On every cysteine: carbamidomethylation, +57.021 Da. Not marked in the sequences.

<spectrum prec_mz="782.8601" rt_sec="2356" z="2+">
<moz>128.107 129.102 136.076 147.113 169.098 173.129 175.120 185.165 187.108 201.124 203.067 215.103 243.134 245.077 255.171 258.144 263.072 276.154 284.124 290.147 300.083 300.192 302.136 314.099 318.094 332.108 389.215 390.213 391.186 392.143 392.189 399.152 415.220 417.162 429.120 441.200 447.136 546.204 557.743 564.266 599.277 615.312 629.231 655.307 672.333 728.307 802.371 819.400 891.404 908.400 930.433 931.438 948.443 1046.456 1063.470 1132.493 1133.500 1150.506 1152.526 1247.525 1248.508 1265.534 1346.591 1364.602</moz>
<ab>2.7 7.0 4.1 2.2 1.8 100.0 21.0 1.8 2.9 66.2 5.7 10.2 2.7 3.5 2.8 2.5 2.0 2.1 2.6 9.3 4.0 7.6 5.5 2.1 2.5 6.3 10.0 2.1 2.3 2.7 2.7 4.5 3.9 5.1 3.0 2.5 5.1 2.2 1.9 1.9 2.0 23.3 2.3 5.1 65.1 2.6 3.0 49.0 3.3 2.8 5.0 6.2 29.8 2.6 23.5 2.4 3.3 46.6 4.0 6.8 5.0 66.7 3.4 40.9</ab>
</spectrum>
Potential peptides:
  SIVDSDEFGPEVDR	confident, 99%
Chemical formula: C66H101N17O27 | Calculated monoisotopic mass: 1563.7053 Da | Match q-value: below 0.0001
Fragment annotation:
a2 173.13
y1 175.12
VD-CO internal 187.11
b2 201.12
DS internal 203.07
VD internal 215.10
DE internal 245.08
GPE internal 284.12
y2 290.15
DSD-H2O internal 300.08
b3 300.19
VDS internal 302.14
SDE-H2O internal 314.10
DSD internal 318.09
SDE internal 332.11
y3 389.22
DEF internal 392.14
b4 415.22
VDSD internal 417.16
PEVD internal 441.20
DSDE internal 447.14
y5 615.31
y6-NH3 655.31
y6 672.33
b7-H2O 728.31
y7-NH3 802.37
y7 819.40
y8-H2O 930.43
y8 948.44
y9 1063.47
y10-H2O 1132.49
y10-H2O isotope 1133.50
y10 1150.51
y11-H2O 1247.53
y11-NH3 1248.51
y11 1265.53
y12-H2O 1346.59
y12 1364.60

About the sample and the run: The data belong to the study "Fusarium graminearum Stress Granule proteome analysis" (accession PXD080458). The origin of the sample is Fusarium graminearum. Sample details: extract: stress granule-enriched fraction. Digestion: trypsin. Recorded on Q Exactive.